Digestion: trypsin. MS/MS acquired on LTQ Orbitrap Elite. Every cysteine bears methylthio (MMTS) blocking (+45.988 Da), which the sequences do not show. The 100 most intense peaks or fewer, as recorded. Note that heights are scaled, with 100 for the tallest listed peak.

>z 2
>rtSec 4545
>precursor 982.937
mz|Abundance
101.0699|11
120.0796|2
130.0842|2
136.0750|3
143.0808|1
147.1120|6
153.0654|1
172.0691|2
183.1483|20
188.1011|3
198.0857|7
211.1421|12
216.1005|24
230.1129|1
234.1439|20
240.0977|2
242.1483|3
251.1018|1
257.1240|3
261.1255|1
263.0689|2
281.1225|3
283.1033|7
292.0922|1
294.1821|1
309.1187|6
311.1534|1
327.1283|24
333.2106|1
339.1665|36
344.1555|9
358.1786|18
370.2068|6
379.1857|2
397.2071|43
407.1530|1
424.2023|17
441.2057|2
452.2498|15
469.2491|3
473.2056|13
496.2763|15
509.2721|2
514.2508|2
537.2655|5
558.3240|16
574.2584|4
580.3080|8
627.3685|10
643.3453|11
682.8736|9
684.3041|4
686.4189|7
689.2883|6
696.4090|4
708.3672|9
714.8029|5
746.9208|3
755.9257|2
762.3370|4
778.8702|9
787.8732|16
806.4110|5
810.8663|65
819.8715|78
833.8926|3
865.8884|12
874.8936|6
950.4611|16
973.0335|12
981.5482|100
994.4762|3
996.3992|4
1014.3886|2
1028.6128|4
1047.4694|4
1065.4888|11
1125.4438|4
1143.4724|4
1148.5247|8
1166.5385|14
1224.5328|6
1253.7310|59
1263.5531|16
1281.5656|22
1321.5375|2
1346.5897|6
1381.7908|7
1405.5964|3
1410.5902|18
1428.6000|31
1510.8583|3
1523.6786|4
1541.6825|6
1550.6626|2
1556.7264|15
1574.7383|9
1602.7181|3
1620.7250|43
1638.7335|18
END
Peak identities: 147.1120 -> y1, 234.1439 -> y2, 397.2071 -> y3, 496.2763 -> y4, 643.3453 -> y5, 806.4110 -> y6, 950.4611 -> y8, 1065.4888 -> y9, 1166.5385 -> y10, 1281.5656 -> y11, 1428.6000 -> y12, 714.8029 -> y12++, 1541.6825 -> y13, 1638.7335 -> y14, 819.8715 -> y14++, 216.1005 -> b2, 327.1283 -> b3, 537.2655 -> b5, 684.3041 -> b6, 130.0842 -> y1-NH3, 1047.4694 -> y9-H2O, 1148.5247 -> y10-H2O, 1263.5531 -> y11-H2O, 1410.5902 -> y12-H2O, 1523.6786 -> y13-H2O, 762.3370 -> y13-H2O++, 1574.7383 -> y14-CH4SO, 1620.7250 -> y14-H2O, 787.8732 -> y14-CH4SO++, 810.8663 -> y14-H2O++, 198.0857 -> b2-H2O, 309.1187 -> b3-H2O, 407.1530 -> b4-NH3, 1405.5964 -> b13-CH4SO, 1550.6626 -> b14-H2O, 188.1011 -> a2, 509.2721 -> a5, 183.1483 -> int PI-CO, 211.1421 -> int PI, 251.1018 -> int SY, 261.1255 -> int IM[Oxidation], 263.0689 -> int M[Oxidation]D, 358.1786 -> int PIM[Oxidation], 473.2056 -> int PIM[Oxidation]D, 574.2584 -> int PIM[Oxidation]DT, 120.0796 -> imm F, 136.0750 -> imm Y
Match: NTQ[Ammonia-loss]PIM[Oxidation]DTDGSYFVYSK
Probability: 75%
Also possible: other, 25%
Precursor neutral mass: 1963.859 Da